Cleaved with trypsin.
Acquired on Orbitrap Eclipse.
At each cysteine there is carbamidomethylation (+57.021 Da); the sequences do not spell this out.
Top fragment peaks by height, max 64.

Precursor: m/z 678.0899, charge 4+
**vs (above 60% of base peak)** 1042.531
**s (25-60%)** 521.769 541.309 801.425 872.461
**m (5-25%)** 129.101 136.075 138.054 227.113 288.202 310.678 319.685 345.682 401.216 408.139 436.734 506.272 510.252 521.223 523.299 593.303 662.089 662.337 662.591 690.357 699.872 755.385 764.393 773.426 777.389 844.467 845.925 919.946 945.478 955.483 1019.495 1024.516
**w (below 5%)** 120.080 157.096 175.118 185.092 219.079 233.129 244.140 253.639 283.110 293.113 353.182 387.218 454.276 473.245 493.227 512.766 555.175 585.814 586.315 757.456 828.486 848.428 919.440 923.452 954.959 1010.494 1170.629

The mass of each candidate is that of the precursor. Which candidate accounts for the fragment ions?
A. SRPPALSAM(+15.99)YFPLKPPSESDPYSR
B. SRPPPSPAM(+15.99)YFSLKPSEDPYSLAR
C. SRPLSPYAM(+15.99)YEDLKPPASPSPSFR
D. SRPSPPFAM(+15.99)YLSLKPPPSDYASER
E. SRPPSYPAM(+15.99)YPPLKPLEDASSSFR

Option C.

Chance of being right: 99%
Assigned peaks:
ion	m/z
y10	1042.53
y10(2+)	521.77
b8	872.46
b7	801.43
b5	541.31
y6	690.36
y4	506.27
b9	1019.50
immonium Y	136.08
b8(2+)	436.73
int(YED)	408.14
y15(2+)	845.93
y9	945.48
b5-18	523.30
precursor-64(4+) M+1	662.34
b9(2+)	510.25
y7	777.39
precursor-64(4+) M+2	662.59
y5	593.30
a8	844.47
y6(2+)	345.68
precursor-64(4+)	662.09
a7	773.43
y14(2+)	764.39
b7(2+)	401.22
y16(2+) M+1	919.95
y10-18	1024.52
b2-17	227.11
y13(2+)	699.87
y14-18(2+)	755.39
b6(2+)	319.69
b6-18(2+)	310.68
int(YEDL)	521.22
y16(2+)	919.44
b2	244.14
b4	454.28
y8	848.43
y4(2+)	253.64
int(M(+15.99)YED)	555.18
int(SP)	185.09
b18(2+)	1010.49
y9(2+)	473.25
y1	175.12
y11	1170.63
int(YE)	293.11
immonium F	120.08
y10-18(2+)	512.77
int(PPAS)	353.18
int(SP-28)	157.10
y17(2+)	954.96
y11(2+) M+1	586.32
y11(2+)	585.81
int(AM(+15.99))	219.08